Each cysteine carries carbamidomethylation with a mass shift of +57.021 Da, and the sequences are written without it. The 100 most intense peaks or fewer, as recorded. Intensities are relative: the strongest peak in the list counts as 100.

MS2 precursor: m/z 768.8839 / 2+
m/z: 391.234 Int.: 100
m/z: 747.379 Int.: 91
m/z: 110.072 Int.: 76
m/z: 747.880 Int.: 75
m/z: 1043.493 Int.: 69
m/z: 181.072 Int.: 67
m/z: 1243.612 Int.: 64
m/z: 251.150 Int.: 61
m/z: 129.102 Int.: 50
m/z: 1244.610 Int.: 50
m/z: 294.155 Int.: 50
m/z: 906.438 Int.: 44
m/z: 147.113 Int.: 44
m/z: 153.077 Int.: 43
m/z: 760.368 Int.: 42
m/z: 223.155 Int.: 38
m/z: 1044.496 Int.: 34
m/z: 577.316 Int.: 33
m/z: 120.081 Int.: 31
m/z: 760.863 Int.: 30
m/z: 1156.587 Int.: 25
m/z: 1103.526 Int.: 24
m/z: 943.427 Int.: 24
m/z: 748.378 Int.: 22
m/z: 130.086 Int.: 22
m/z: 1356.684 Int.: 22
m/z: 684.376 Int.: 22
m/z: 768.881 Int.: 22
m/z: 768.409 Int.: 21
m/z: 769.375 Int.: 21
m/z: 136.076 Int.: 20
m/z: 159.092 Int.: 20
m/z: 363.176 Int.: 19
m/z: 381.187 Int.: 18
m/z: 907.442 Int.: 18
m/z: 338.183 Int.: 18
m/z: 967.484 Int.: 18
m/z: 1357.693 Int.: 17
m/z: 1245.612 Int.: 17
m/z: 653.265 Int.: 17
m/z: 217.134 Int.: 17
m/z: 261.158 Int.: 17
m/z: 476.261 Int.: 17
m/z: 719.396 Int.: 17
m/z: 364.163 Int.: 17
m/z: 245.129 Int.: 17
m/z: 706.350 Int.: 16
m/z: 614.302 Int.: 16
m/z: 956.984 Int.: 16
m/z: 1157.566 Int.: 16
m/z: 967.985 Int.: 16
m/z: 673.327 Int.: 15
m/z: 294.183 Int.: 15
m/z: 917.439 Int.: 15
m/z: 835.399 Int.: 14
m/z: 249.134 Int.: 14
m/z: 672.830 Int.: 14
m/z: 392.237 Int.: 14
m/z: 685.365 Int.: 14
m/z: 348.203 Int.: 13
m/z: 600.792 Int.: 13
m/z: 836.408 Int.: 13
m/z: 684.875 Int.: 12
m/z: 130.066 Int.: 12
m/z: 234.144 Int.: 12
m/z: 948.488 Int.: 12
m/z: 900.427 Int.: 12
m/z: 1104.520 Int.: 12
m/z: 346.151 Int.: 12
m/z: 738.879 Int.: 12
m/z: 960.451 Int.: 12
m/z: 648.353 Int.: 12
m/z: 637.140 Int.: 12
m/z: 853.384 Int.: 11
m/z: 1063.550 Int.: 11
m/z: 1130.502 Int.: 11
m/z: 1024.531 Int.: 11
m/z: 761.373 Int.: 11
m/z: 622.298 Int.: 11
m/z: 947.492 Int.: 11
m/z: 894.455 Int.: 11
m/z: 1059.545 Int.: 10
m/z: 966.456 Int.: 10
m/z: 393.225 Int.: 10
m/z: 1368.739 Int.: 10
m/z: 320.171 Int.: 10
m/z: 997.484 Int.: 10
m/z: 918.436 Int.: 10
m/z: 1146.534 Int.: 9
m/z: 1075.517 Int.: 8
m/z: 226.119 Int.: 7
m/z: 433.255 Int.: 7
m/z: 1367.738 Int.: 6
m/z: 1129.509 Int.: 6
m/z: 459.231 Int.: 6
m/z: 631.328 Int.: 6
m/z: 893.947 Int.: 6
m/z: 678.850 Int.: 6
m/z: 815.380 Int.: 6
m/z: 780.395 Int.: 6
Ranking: {"(+43.01)-HLSIHAEEWPFK": "confident"}
Chemical formula: C72H101N19O19
Monoisotopic mass: 1535.7521 Da
Share of listed intensity explained: 60%
Bonds covered: 11 of 11
Residues whose order the peaks leave open: none
Fragment assignments: 147.113 y1, 294.183 y2, 391.234 y3, 577.316 y4, 706.350 y5, 835.399 y6, 906.438 y7, 1043.493 y8, 1156.587 y9, 1243.612 y10, 1356.684 y11, 678.850 y11(2+), 181.072 b1, 294.155 b2, 381.187 b3, 631.328 b5, 960.451 b8, 1146.534 b9, 622.298 b10(2+), 129.102 y1-18, 130.086 y1-17, 363.176 b3-18, 476.261 b4-18, 153.077 a1, 760.368 p-17(2+), 768.881 p(2+), 217.134 internal PF-28, 223.155 internal IH-28, 245.129 internal PF, 251.150 internal IH, 320.171 internal SIH-18, 338.183 internal SIH, 110.072 imm(H), 120.081 imm(F), 159.092 imm(W), 392.237 y3 iso1, 760.863 p-17(2+) iso1, 836.408 y6 iso1, 907.442 y7 iso1, 1044.496 y8 iso1, 1244.610 y10 iso1, 1245.612 y10 iso2, 1357.693 y11 iso1

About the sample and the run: This one is from Homo sapiens. Experimental condition: strain: U2OS; treatment: hydroxyurea; time: 24 h; extract: His10-SUMO-2 conjugate purification (denaturing). Digestion enzyme: trypsin. The experiment used HCD for fragmentation.